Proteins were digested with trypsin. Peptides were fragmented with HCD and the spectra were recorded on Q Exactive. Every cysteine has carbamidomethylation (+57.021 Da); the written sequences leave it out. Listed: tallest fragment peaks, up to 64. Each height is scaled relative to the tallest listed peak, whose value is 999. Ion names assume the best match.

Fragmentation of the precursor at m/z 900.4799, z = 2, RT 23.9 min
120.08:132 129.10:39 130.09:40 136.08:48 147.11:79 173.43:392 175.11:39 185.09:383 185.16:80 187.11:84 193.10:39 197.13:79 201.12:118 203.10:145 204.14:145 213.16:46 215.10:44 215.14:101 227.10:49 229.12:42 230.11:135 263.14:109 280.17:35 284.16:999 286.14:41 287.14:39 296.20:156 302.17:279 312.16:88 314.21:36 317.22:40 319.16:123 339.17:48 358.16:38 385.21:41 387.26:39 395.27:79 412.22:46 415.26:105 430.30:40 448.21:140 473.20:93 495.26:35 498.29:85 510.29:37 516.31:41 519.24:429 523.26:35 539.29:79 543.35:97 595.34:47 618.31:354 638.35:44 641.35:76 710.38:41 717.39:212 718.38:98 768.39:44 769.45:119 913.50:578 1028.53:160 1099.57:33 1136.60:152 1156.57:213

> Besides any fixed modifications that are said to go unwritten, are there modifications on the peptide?
Modifications to report: none.

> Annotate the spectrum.
- 147.11: y1
- 204.14: y2
- 319.16: y3
- 448.21: y4
- 519.24: y5
- 618.31: y6
- 717.39: y7
- 913.50: y9
- 1028.53: y10
- 1099.57: y11
- 1156.57: y12
- 203.10: b2
- 302.17: b3
- 415.26: b4
- 516.31: b5
- 129.10: y1-H2O
- 130.09: y1-NH3
- 187.11: y2-NH3
- 185.09: b2-H2O
- 284.16: b3-H2O
- 498.29: b5-H2O
- 175.11: a2
- 387.26: a4
- 185.16: int VI-CO
- 197.13: int PV
- 201.12: int TV
- 213.16: int VI
- 215.14: int IT
- 230.11: int TQ
- 287.14: int TQG
- 296.20: int PVV
- 312.16: int DPV
- 314.21: int TVI
- 395.27: int PVVV

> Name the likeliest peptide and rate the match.
TTVITQGADPVVVAEDGK, 0.99

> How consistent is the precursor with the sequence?
Calc. m/z 900.4729, error +7.8 ppm.

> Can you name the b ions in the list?
b2, b3, b4 and b5.

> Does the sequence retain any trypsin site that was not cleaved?
No site was missed.

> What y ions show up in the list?
y1, y2, y3, y4, y5, y6, y7, y9, y10, y11 and y12.